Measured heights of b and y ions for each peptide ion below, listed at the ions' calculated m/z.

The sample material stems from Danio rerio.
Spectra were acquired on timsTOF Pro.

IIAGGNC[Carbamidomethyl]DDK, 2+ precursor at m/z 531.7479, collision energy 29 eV
377.167:41% = y3
537.197:56% = y4
651.240:29% = y5
708.262:29% = y6
765.283:43% = y7
836.320:100% = y8
949.404:29% = y9

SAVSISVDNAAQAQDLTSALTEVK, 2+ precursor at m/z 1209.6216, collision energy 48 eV
246.181:100% = y2
345.177:91% = b4
375.224:57% = y3
458.261:20% = b5
476.271:97% = y4
545.293:11% = b6
589.356:30% = y5
644.361:11% = b7
660.393:12% = y6
747.425:44% = y7
759.388:10% = b8
848.472:33% = y8
873.431:16% = b9
944.468:22% = b10
961.556:44% = y9
1015.505:16% = b11
1076.583:27% = y10
1143.564:26% = b12
1204.642:29% = y11
1214.601:22% = b13
1275.679:27% = y12
1403.738:10% = y13
1659.855:11% = y16
1671.818:20% = b17

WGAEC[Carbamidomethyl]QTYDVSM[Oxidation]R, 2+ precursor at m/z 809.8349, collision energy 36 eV
244.108:67% = b2
315.145:50% = b3
322.154:23% = y2
409.186:94% = y3
444.188:63% = b4
508.255:43% = y4
604.218:21% = b5
623.282:31% = y5
732.277:19% = b6
786.345:100% = y6
833.325:12% = b7
887.393:90% = y7
996.388:22% = b8
1015.451:31% = y8
1111.415:39% = b9
1175.482:6% = y9
1304.525:7% = y10
1375.562:26% = y11

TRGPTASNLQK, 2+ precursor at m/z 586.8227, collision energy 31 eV
258.156:12% = b2
275.171:12% = y2
315.178:14% = b3
388.255:17% = y3
412.230:15% = b4
502.298:9% = y4
513.278:49% = b5
584.315:43% = b6
589.330:21% = y5
660.367:13% = y6
671.347:12% = b7
761.415:3% = y7
785.390:100% = b8
898.474:32% = b9
915.489:13% = y9
1026.533:25% = b10

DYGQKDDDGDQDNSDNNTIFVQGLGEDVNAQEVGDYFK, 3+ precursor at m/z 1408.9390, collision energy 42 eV
464.178:76% = b4
572.271:17% = y4
629.293:69% = y5
728.361:41% = y6
857.404:43% = y7
934.937:100% = y17++
985.463:59% = y8
1055.907:37% = b19++
1058.005:91% = y19++
1114.547:81% = y20++
1129.441:44% = b20++
1170.543:35% = y10
1178.975:72% = b21++
1243.005:20% = b22++
1269.611:78% = y11
1328.057:61% = b24++

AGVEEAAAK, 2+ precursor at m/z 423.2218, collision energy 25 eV
218.150:7% = y2
228.134:59% = b3
289.187:25% = y3
357.177:9% = b4
360.224:32% = y4
486.219:20% = b5
489.267:54% = y5
618.309:100% = y6
628.294:28% = b7
717.378:20% = y7
774.399:57% = y8